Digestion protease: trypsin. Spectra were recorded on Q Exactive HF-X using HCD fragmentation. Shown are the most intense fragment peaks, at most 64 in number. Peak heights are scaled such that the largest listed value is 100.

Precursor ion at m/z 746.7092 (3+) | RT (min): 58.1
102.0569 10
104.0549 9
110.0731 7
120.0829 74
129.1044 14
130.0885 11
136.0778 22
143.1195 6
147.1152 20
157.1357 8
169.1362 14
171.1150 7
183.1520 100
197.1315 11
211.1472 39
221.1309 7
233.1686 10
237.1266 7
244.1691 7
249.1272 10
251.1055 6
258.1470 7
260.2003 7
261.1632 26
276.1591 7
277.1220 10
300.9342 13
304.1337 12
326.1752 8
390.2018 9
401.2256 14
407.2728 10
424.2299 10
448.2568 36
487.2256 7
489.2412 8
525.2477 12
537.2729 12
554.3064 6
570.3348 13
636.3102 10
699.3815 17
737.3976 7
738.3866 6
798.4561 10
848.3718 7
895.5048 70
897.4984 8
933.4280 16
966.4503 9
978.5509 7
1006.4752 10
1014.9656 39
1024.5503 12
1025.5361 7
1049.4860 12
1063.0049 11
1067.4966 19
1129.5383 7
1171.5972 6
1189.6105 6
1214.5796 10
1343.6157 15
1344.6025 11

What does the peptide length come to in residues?
Residues: 18.

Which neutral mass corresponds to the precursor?
It is 2237.106 Da, since (m/z − 1.00728) × 3 gives that value.

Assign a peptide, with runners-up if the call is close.
IGMYRDETTFEPVEYFIK [99%]

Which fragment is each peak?
147.1152 [y1]; 260.2003 [y2]; 407.2728 [y3]; 570.3348 [y4]; 699.3815 [y5]; 798.4561 [y6]; 895.5048 [y7]; 448.2568 [y7++]; 1024.5503 [y8]; 171.1150 [b2]; 966.4503 [b8]; 1067.4966 [b9]; 1214.5796 [b10]; 1343.6157 [b11]; 129.1044 [y1-H2O]; 130.0885 [y1-NH3]; 848.3718 [b7-NH3]; 1049.4860 [b9-H2O]; 525.2477 [b9-H2O++]; 143.1195 [a2]; 169.1362 [int. PV-CO]; 197.1315 [int. PV]; 221.1309 [int. TF-CO]; 233.1686 [int. FI-CO]; 249.1272 [int. TF]; 261.1632 [int. FI]; 277.1220 [int. FE]; 326.1752 [int. EPV]; 424.2299 [int. YFI]; 489.2412 [int. PVEY]; 636.3102 [int. PVEYF]; 102.0569 [immonium E]; 104.0549 [immonium M]; 120.0829 [immonium F]; 136.0778 [immonium Y]